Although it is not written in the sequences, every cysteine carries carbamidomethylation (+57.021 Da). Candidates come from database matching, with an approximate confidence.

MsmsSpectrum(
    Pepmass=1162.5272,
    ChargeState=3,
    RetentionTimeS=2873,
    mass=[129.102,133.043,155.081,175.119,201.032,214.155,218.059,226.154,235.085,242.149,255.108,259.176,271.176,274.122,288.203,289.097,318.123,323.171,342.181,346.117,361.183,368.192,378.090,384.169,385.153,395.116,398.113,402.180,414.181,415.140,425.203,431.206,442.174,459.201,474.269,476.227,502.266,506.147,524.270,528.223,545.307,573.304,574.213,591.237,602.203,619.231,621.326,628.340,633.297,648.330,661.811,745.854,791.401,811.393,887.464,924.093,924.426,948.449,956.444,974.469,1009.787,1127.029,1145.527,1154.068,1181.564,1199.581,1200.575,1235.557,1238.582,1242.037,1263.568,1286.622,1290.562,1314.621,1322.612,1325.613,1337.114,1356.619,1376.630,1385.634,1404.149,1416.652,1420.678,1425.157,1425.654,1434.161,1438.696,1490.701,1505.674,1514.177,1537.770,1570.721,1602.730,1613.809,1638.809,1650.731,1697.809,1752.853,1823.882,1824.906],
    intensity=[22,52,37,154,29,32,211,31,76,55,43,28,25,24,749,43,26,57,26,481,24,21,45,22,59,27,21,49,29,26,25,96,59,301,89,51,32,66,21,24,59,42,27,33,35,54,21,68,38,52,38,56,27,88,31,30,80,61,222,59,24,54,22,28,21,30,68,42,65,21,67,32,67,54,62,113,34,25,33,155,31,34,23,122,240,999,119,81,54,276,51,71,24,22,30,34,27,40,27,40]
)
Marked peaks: {"175.119": "y1 +R", "288.203": "y2 +L", "648.330": "y6", "811.393": "y7 +Y", "948.449": "y8 +H", "633.297": "y11++ +PGY", "1322.612": "y12 +G", "661.811": "y12++", "1490.701": "y14 +PA", "745.854": "y14++", "1650.731": "y15 +C", "1127.029": "y20++", "1263.568": "y23++ +GSE", "1337.114": "y24++ +F", "1385.634": "y25++ +P", "1434.161": "y26++ +P", "1514.177": "y27++ +C", "1570.721": "y28++ +L", "218.059": "b2 +GC", "346.117": "b3 +Q", "459.201": "b4 +L", "619.231": "b5 +C", "271.176": "y2-NH3", "1376.630": "y13-NH3", "1425.157": "y26-H2O++", "1425.654": "y26-NH3++", "1505.674": "y27-NH3++", "442.174": "b4-NH3", "602.203": "b5-NH3", "318.123": "a3", "431.206": "a4", "591.237": "a5", "155.081": "GP internal", "214.155": "QL-CO internal", "242.149": "QL internal", "274.122": "LC internal", "289.097": "CQ internal", "323.171": "PAGP internal", "342.181": "PPF internal", "402.180": "CQL internal", "133.043": "C(cam) immonium"}
Peptide call: GCQLCPPFGSEGFREICPAGPGYHYSASDLR 99%
PTMs: only the fixed ones; Calculated monoisotopic mass: 3484.5387 Da; Mass error: +6.0 ppm; Matched intensity: 67%; Backbone bonds with an ion: 17 of 30; From protein: Latent-transforming growth factor beta-binding protein 4 (LTBP4, Q8N2S1); Species: Homo sapiens

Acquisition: The sample originates from Homo sapiens. Experimental condition: clinical group: histologically normal; time: fetal; material: testis; extract: basic reversed-phase peptide fractionation; method: basic reversed-phase fractionation, LTQ Orbitrap Elite; fraction: 29. Proteins were subjected to digestion with trypsin. Fragmentation technique: HCD.